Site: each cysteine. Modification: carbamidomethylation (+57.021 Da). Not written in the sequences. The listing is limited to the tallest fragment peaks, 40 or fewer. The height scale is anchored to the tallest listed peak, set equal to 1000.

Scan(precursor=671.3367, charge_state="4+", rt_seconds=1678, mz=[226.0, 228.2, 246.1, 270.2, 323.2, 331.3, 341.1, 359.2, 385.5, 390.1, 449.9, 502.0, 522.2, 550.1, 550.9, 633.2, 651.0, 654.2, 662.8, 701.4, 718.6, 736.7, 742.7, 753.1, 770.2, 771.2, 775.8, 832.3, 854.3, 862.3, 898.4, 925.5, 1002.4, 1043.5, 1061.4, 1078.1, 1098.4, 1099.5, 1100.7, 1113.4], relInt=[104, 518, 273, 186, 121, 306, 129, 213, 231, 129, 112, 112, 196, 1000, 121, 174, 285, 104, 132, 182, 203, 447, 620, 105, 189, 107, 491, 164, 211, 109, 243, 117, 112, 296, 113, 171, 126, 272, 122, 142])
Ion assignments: [(390.1, "y3 +SRK"), (633.2, "y5 +NE"), (770.2, "y6 +H"), (898.4, "y8 +GA"), (449.9, "y8++"), (1061.4, "y9 +Y"), (651.0, "y12++ +PAA"), (701.4, "y13++ +T"), (736.7, "y14++ +A"), (862.3, "y16++ +NH"), (1113.4, "y21++"), (742.7, "y21+++"), (832.3, "y24+++ +GLV"), (246.1, "b3 +STG"), (359.2, "b4 +L"), (775.8, "b16++"), (1043.5, "y9-H2O"), (341.1, "b4-H2O"), (771.2, "y6 iso1")]
Possible identities:
* STGLVATSEINHATPAAYGAHNESRK (almost certain)
Modifications: none; Mass error: +0.7 ppm; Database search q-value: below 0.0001; Source protein: Alkaline phosphatase 4 (phoA, P19406); Position in protein: 148-173; Precursor neutral mass: 2681.318 Da; Residues whose order the peaks leave open: S1-T2, A6-I10, N11-H12, P15-A16, G19-A20, N22-E23, S24-K26

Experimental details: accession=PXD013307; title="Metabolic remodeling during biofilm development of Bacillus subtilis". The sample was sourced from Bacillus subtilis subsp. subtilis NCIB 3610 = ATCC 6051 = DSM 10. Conditions of this sample: strain: NCIB 3610; material: pellicle biofilm cells; time: 28 h. Cleaved with trypsin. Precursors were fragmented using HCD. Expect fragment mass errors of up to 0.5 m/z.